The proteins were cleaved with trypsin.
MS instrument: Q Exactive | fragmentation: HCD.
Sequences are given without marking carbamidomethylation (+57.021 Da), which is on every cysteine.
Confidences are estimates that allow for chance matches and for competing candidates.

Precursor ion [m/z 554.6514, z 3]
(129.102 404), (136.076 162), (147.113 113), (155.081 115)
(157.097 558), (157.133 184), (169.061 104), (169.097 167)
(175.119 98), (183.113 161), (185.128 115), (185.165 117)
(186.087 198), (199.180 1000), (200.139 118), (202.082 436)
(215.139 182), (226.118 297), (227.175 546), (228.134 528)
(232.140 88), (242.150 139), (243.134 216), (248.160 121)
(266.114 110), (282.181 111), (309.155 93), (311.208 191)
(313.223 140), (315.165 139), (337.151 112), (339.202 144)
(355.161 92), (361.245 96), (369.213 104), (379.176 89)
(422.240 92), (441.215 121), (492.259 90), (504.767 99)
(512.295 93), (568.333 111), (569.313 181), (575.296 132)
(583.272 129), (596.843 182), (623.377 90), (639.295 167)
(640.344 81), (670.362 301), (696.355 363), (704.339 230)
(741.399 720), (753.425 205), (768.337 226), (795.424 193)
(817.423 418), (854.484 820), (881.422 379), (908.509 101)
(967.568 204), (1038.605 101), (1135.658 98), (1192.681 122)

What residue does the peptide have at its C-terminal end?
R, that is, arginine.

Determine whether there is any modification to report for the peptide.
Nope.

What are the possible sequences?
#1 VGALEGPAIIATGHSLR, 99%

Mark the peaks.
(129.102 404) a2+, (136.076 162) unassigned, (147.113 113) unassigned, (155.081 115) unassigned
(157.097 558) b2+, (157.133 184) unassigned, (169.061 104) unassigned, (169.097 167) unassigned
(175.119 98) y1+, (183.113 161) unassigned, (185.128 115) unassigned, (185.165 117) unassigned
(186.087 198) unassigned, (199.180 1000) unassigned, (200.139 118) a3+, (202.082 436) unassigned
(215.139 182) unassigned, (226.118 297) int GPA, (227.175 546) unassigned, (228.134 528) b3+
(232.140 88) unassigned, (242.150 139) int GAL, (243.134 216) unassigned, (248.160 121) unassigned
(266.114 110) unassigned, (282.181 111) int PAI, (309.155 93) unassigned, (311.208 191) unassigned
(313.223 140) unassigned, (315.165 139) unassigned, (337.151 112) unassigned, (339.202 144) int GPAI
(355.161 92) int EGPA, (361.245 96) unassigned, (369.213 104) unassigned, (379.176 89) unassigned
(422.240 92) unassigned, (441.215 121) unassigned, (492.259 90) unassigned, (504.767 99) unassigned
(512.295 93) y4+, (568.333 111) y11++, (569.313 181) y5+, (575.296 132) unassigned
(583.272 129) unassigned, (596.843 182) y12++, (623.377 90) unassigned, (639.295 167) unassigned
(640.344 81) unassigned, (670.362 301) y6+, (696.355 363) unassigned, (704.339 230) unassigned
(741.399 720) y7+, (753.425 205) y15++, (768.337 226) unassigned, (795.424 193) unassigned
(817.423 418) unassigned, (854.484 820) y8+, (881.422 379) unassigned, (908.509 101) unassigned
(967.568 204) y9+, (1038.605 101) y10+, (1135.658 98) y11+, (1192.681 122) y12+
Likely co-fragmented peptide: LILEM[+15.9949]IM[+15.9949]GR, 2+, precursor 554.30. Ions: 227.175 is b2+ | 232.140 is y2+ | 379.176 is y3+ | 492.259 is y4+ | 639.295 is y5+ | 768.337 is y6+ | 881.422 is y7+